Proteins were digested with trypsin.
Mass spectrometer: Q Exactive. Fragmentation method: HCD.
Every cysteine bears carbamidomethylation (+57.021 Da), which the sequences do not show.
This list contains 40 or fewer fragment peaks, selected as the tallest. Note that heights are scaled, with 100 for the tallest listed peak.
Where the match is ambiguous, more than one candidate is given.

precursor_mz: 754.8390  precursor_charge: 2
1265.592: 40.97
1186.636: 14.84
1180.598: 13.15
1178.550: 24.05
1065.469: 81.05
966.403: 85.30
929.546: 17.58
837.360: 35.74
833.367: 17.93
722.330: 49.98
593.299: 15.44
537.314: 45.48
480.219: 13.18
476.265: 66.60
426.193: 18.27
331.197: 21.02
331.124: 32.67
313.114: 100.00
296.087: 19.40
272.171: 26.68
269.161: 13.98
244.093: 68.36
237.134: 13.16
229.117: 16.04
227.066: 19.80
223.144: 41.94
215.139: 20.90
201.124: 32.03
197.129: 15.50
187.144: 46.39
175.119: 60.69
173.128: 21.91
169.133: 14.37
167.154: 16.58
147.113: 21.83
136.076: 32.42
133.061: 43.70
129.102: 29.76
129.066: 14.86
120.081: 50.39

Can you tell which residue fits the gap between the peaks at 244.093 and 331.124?
The observed gap, 87.031, agrees with the residue mass of serine (S), 87.032.

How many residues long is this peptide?
13 residues.

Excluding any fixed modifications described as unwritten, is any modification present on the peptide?
None.

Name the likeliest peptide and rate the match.
DQSLVEDMDAMVR
Est. probability: 0.99
Competing matches: -

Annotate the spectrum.
313.114 -> b3-H2O, 966.403 -> y8, 1065.469 -> y9, 244.093 -> b2, 476.265 -> y4, 175.119 -> y1, 722.330 -> y6, 1265.592 -> y11, 837.360 -> y7, 331.124 -> b3, 201.124 -> SL internal, 1178.550 -> y10, 173.128 -> SL-CO internal, 227.066 -> b2-NH3, 229.117 -> VE internal

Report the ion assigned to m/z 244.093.
The peak at m/z 244.093 comes from b2, that is, the first 2 residues (DQ), charge 1+.